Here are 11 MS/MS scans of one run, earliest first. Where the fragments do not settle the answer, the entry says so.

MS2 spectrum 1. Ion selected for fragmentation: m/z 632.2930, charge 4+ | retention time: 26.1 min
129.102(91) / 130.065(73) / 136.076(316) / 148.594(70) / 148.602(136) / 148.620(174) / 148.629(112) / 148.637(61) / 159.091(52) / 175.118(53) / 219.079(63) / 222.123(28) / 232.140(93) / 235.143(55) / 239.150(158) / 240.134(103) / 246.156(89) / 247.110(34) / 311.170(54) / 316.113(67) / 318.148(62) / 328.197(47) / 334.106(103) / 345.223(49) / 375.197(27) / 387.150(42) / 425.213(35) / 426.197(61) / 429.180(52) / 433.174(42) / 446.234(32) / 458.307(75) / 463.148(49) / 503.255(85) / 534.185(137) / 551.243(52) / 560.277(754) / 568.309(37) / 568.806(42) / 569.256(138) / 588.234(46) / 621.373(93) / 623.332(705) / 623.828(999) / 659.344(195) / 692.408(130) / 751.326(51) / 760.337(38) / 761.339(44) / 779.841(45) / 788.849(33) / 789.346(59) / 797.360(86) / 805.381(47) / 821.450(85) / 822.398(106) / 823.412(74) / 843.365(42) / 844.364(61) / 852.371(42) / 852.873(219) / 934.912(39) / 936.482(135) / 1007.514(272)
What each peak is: 136.076 -> Y immonium, 159.091 -> W immonium, 175.118 -> y1+, 246.156 -> y2+, 375.197 -> y3+, 446.234 -> y4+, 503.255 -> y5+, 560.277 -> y6+, 659.344 -> y7+, 751.326 -> b13-H2O++, 760.337 -> b13++, 779.841 -> b14-H2O++, 788.849 -> b14++, 789.346 -> b14++ 13C, 805.381 -> y8-NH3+, 844.364 -> b15-NH3++, 852.873 -> b15++
Peptide call: NNYRNAHSATTW[Oxidation]SGQYVGGAEAR [very low]

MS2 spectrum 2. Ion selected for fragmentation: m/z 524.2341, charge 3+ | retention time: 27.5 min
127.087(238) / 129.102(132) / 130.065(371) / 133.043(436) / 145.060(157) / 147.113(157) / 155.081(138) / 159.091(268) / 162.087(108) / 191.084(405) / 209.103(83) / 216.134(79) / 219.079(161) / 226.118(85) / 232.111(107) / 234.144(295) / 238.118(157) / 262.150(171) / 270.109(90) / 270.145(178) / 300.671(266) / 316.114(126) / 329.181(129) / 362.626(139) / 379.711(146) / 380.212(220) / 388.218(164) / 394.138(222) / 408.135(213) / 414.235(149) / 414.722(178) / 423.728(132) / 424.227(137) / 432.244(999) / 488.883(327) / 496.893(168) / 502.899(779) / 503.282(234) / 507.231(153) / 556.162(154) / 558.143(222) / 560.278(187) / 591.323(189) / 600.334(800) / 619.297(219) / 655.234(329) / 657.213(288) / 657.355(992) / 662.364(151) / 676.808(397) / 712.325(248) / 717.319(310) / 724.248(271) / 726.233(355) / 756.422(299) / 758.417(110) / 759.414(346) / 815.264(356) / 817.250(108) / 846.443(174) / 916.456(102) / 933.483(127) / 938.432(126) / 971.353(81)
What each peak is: 129.102 -> y1-H2O+, 133.043 -> C(cam) immonium, 147.113 -> y1+, 155.081 -> b2-CH4SO+, 191.084 -> a2+, 216.134 -> y2-H2O+, 219.079 -> b2+, 226.118 -> internal-GPA, 234.144 -> y2+, 270.109 -> b3-CH4SO+, 270.145 -> internal-APT, 300.671 -> y6++, 329.181 -> y7++, 414.235 -> y4-H2O+, 432.244 -> y4+, 502.899 -> prec-CH4SO+++, 503.282 -> y5+, 556.162 -> b5+, 600.334 -> y6+, 619.297 -> y12++, 655.234 -> b6+, 657.355 -> y7+, 676.808 -> y13++, 712.325 -> y14++, 756.422 -> y8+, 815.264 -> b7+, 916.456 -> y9+, 971.353 -> b9+
Peptide call: M[Oxidation]ADEAVC[Carbamidomethyl]VGPAPTSK with a sodium ion in place of a proton (+21.982 Da) (unlocalised) [high]

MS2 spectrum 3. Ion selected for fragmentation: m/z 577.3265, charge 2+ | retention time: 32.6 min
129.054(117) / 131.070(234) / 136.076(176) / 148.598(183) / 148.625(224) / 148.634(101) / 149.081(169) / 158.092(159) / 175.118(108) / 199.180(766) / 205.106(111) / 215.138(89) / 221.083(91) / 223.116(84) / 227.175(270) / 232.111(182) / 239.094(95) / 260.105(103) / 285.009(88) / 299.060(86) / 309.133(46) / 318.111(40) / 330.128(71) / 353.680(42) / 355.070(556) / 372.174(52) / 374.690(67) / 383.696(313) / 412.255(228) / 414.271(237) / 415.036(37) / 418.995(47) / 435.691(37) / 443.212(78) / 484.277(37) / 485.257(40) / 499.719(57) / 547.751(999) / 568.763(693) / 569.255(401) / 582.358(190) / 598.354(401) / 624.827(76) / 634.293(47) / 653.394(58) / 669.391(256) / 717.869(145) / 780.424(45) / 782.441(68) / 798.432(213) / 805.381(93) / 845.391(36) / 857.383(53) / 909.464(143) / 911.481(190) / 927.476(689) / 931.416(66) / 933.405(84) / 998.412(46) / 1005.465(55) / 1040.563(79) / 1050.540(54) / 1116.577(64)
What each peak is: 199.180 -> a2+, 227.175 -> b2+, 330.128 -> internal-EEA, 372.174 -> internal-IEE, 412.255 -> y4-H2O+, 443.212 -> internal-IEEA, 484.277 -> y5-NH3+, 485.257 -> b4+, 598.354 -> y6+, 669.391 -> y7+, 780.424 -> y8-H2O+, 798.432 -> y8+, 909.464 -> y9-H2O+, 927.476 -> y9+, 1040.563 -> y10+
Peptide call: IIEEAPAP[Oxidation]GIK [low]; or IIEEAP[Oxidation]APGIK [very low]
The doubt is over which residue is modified.

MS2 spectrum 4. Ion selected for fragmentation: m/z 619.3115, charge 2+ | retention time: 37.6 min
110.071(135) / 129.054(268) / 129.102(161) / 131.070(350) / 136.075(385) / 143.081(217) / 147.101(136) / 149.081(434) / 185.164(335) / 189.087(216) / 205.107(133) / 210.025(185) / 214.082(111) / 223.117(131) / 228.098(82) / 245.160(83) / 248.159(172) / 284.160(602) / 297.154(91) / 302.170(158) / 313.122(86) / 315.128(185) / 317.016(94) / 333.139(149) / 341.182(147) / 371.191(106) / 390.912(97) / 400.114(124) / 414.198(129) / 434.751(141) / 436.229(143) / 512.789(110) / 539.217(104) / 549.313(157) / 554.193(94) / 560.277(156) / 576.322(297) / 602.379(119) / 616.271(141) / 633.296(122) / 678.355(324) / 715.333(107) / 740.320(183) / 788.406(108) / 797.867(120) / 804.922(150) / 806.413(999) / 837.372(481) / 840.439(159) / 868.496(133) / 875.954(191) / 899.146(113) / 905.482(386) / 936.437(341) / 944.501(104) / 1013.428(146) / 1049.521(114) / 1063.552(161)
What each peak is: 214.082 -> b3-H2O+, 315.128 -> b4-H2O+, 333.139 -> b4+, 371.191 -> internal-QEL, 414.198 -> b5-H2O+, 436.229 -> y3+, 549.313 -> y4+, 678.355 -> y5+, 788.406 -> y6-H2O+, 806.413 -> y6+, 905.482 -> y7+, 1063.552 -> y9+
Peptide call: SSGTVQELNFR [very high]
Bonds covered: 6 of 10
Order not fixed by the main ion series: G3-T4, N9-R11

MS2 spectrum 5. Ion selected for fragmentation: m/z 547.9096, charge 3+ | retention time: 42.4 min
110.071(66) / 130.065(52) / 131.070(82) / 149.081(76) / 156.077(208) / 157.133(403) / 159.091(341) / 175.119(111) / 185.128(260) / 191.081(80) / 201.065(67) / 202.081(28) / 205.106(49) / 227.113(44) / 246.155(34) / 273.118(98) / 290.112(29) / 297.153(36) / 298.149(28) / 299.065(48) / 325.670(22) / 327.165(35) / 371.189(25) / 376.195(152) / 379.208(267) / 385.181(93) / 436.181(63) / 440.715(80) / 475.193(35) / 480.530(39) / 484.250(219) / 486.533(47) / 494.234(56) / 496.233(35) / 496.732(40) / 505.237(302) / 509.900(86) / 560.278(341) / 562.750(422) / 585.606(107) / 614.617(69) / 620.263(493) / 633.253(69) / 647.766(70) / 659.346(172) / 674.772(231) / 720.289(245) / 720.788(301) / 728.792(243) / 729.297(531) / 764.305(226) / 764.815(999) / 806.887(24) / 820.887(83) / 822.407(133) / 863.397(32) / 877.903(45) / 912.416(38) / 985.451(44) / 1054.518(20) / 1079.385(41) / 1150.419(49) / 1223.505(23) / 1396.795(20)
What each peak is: 157.133 -> a2+, 159.091 -> W immonium, 175.119 -> y1+, 185.128 -> b2+, 290.112 -> internal-AW[Dioxidation], 325.670 -> y5++, 376.195 -> y6++, 379.208 -> y3+, 385.181 -> b3-H2O+, 440.715 -> y7++, 486.533 -> y11+++, 494.234 -> y4+, 496.233 -> y8-H2O++, 496.732 -> y8-H2O++ 13C, 505.237 -> y8++, 562.750 -> y9++, 620.263 -> y10++, 633.253 -> b5+, 720.289 -> y11-H2O++, 720.788 -> y11-NH3++, 729.297 -> y11++, 764.815 -> y12++, 863.397 -> y7-NH3+
Peptide call: IAW[Dioxidation]DDEETRDGFR [high]
Bonds covered: 11 of 12
Order not fixed by the main ion series: G11-F12

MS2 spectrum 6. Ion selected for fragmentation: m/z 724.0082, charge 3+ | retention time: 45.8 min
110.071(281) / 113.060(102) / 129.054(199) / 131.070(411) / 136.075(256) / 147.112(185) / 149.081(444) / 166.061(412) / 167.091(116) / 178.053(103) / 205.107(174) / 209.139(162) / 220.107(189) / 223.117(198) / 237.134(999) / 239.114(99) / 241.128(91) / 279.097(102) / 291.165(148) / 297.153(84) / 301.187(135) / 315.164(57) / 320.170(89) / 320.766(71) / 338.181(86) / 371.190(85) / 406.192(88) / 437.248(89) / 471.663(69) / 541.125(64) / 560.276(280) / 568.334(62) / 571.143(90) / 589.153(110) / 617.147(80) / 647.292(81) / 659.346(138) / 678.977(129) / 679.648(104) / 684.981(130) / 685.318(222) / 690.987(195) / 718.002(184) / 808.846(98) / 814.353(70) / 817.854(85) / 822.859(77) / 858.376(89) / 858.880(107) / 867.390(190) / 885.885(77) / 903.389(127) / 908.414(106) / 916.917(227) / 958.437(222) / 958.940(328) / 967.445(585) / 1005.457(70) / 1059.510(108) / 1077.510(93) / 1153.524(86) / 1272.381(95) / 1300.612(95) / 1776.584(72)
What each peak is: 110.071 -> H immonium, 147.112 -> y1+, 209.139 -> a2+, 237.134 -> b2+, 239.114 -> internal-HT, 291.165 -> y3+, 320.170 -> b3-H2O+, 338.181 -> b3+, 406.192 -> y4+, 437.248 -> b4+, 690.987 -> y20+++, 718.002 -> prec-H2O+++, 808.846 -> y16-H2O++, 817.854 -> y16++, 858.376 -> y17-H2O++, 858.880 -> y17-H2O++ 13C, 867.390 -> y17++, 916.917 -> y18++, 958.437 -> y19-H2O++, 958.940 -> y19-H2O++ 13C, 967.445 -> y19++
Peptide call: VHTVVASNNGSVFSVEVDGSK + a calcium ion in place of two protons (+37.947 Da) (site open) [low]

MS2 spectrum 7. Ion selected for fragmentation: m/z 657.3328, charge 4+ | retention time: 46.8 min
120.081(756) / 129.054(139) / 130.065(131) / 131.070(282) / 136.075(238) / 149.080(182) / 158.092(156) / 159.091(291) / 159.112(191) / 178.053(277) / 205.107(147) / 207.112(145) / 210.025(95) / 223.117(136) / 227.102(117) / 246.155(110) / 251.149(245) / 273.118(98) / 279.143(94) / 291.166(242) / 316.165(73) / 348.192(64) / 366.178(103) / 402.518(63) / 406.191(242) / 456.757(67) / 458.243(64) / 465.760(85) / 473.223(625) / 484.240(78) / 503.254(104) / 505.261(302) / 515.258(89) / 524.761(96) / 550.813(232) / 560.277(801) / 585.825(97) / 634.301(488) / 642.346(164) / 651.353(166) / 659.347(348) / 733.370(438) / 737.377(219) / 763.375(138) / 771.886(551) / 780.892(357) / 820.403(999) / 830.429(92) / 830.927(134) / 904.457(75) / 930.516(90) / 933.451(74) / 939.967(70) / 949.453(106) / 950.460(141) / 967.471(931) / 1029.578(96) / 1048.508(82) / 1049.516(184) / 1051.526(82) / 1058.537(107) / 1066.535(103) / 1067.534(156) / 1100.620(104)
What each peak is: 120.081 -> F immonium, 251.149 -> b2+, 273.118 -> internal-ASN, 291.166 -> y3+, 366.178 -> b3+, 406.191 -> y4+, 456.757 -> b8-H2O++, 465.760 -> b8++, 484.240 -> y9++, 505.261 -> y5+, 524.761 -> y10-H2O++, 550.813 -> b10++, 634.301 -> y6+, 642.346 -> b12-H2O++, 651.353 -> b12++, 733.370 -> y7+, 737.377 -> b14++, 771.886 -> b15-H2O++, 780.892 -> b15++, 820.403 -> y8+, 830.429 -> b16++, 830.927 -> b16++ 13C, 930.516 -> b8+, 939.967 -> y19-H2O++, 949.453 -> y9-H2O+, 967.471 -> y9+, 1029.578 -> b9+, 1049.516 -> y10-NH3+, 1066.535 -> y10+, 1100.620 -> b10+
Peptide call: LHDKVHTVVASNN[Deamidated]GSVFSVEVDGSK [high]
Bonds covered: 15 of 24
Order not fixed by the main ion series: L1-H2, K4-V8, S11-N12, N13-G14, G23-K25

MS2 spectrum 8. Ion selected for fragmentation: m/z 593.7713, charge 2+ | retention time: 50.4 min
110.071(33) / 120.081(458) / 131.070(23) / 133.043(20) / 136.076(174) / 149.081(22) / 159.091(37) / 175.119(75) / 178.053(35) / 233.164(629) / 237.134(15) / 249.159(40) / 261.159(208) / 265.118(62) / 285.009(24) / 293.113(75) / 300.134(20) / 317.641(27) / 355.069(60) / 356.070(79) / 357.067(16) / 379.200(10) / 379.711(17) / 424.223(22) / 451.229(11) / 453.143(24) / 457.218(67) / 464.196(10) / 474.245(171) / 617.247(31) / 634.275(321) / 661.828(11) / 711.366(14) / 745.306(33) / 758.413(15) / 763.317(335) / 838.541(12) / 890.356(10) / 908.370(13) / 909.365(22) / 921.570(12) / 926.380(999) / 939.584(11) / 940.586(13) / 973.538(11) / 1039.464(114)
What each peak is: 120.081 -> F immonium, 133.043 -> C(cam) immonium, 136.076 -> Y immonium, 159.091 -> W immonium, 175.119 -> y1+, 233.164 -> a2+, 261.159 -> b2+, 265.118 -> internal-YE-CO, 293.113 -> internal-YE, 300.134 -> internal-PW[Oxidation], 317.641 -> y4++, 424.223 -> b3+, 453.143 -> internal-YEC[Carbamidomethyl], 457.218 -> y3-NH3+, 474.245 -> y3+, 617.247 -> y4-NH3+, 634.275 -> y4+, 745.306 -> y5-H2O+, 763.317 -> y5+, 908.370 -> y6-H2O+, 926.380 -> y6+, 1039.464 -> y7+
Peptide call: FLYEC[Carbamidomethyl]PW[Oxidation]R [moderate]; or FLYEC[Carbamidomethyl]P[Oxidation]WR [very low]
The doubt is over which residue is modified.

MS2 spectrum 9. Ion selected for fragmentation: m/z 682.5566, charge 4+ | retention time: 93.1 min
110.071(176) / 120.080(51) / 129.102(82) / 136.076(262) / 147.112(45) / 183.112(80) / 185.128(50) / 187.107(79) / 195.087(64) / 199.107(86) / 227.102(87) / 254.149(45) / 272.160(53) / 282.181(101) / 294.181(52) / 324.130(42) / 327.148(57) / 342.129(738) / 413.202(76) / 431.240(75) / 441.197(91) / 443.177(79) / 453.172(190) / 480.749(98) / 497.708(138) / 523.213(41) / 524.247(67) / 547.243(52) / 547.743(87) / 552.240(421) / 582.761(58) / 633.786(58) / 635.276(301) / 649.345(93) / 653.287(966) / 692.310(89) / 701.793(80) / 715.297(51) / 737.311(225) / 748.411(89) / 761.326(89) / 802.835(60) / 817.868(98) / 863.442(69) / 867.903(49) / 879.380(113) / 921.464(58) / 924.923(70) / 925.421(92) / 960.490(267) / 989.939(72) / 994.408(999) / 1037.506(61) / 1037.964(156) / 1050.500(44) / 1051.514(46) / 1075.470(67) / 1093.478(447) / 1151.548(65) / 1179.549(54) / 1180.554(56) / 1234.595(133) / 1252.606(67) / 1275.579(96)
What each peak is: no assignments
Peptide call: not identified

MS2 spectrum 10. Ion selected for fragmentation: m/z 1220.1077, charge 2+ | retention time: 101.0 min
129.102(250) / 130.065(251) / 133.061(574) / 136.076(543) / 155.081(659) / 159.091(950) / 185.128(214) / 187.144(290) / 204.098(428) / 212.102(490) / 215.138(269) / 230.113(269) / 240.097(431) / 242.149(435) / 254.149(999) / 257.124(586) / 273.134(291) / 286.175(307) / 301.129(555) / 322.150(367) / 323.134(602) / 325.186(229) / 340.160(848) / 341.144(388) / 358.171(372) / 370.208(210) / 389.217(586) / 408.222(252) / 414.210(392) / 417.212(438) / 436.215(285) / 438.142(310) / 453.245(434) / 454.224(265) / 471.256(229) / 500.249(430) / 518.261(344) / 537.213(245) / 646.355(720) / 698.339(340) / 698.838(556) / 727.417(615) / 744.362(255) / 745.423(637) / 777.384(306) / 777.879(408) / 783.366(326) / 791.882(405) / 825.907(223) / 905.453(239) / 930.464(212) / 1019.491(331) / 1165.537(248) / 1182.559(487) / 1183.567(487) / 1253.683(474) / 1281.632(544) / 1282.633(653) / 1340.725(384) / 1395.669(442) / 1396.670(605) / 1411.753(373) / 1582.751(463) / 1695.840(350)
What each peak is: 133.061 -> y1+, 136.076 -> Y immonium, 155.081 -> b2+, 159.091 -> W immonium, 204.098 -> y2+, 254.149 -> b3+, 257.124 -> y3-H2O+, 286.175 -> internal-TIA, 340.160 -> internal-QQT-H2O, 358.171 -> internal-QQT, 370.208 -> y4-H2O+, 389.217 -> a4+, 414.210 -> internal-NWI, 417.212 -> b4+, 438.142 -> internal-C[Carbamidomethyl]NY, 471.256 -> y5-H2O+, 500.249 -> b5-H2O+, 518.261 -> b5+, 537.213 -> internal-VC[Carbamidomethyl]NY, 646.355 -> b6+, 698.339 -> b12++, 698.838 -> b12++ 13C, 727.417 -> b7-H2O+, 745.423 -> b7+, 905.453 -> b8+, 1019.491 -> b9+, 1165.537 -> b10-NH3+, 1182.559 -> b10+, 1183.567 -> b10+ 13C, 1281.632 -> b11+, 1282.633 -> b11+ 13C, 1395.669 -> b12+, 1396.670 -> b12+ 13C
Peptide call: PGVYTKVC[Carbamidomethyl]NYVNWIQQTIAAN [very high]
Bonds covered: 13 of 20
Order not fixed by the main ion series: P1-G2, W13-A19

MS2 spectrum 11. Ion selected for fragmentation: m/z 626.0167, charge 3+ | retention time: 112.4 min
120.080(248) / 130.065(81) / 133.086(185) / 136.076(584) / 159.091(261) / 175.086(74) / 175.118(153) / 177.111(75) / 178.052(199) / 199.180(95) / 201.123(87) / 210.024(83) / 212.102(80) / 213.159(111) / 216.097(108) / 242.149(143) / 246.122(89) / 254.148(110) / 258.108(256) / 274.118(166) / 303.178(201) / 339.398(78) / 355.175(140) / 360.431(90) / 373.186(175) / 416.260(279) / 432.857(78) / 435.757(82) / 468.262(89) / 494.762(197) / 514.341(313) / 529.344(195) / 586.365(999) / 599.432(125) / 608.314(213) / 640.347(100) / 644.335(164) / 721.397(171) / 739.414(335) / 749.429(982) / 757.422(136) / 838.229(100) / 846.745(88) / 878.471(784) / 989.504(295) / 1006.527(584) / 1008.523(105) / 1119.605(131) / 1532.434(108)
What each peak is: 136.076 -> Y immonium, 159.091 -> W immonium, 175.086 -> a1+, 175.118 -> y1+, 213.159 -> internal-VL, 242.149 -> internal-LQ, 246.122 -> a2+, 258.108 -> internal-QE, 274.118 -> b2+, 303.178 -> y2+, 355.175 -> b3-H2O+, 373.186 -> b3+, 416.260 -> y3+, 468.262 -> b4-H2O+, 494.762 -> y8-H2O++, 529.344 -> y4+, 586.365 -> y5+, 644.335 -> b6+, 739.414 -> b7-H2O+, 749.429 -> y6+, 757.422 -> b7+, 878.471 -> y7+, 989.504 -> y8-NH3+, 1006.527 -> y8+, 1119.605 -> y9+
Peptide call: W[Oxidation]AVLGTLLQEYGLLQR [moderate]

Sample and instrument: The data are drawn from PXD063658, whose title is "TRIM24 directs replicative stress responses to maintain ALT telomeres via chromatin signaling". This one is from Homo sapiens. Protease for the digest: trypsin. Acquired on Orbitrap Fusion Lumos with HCD.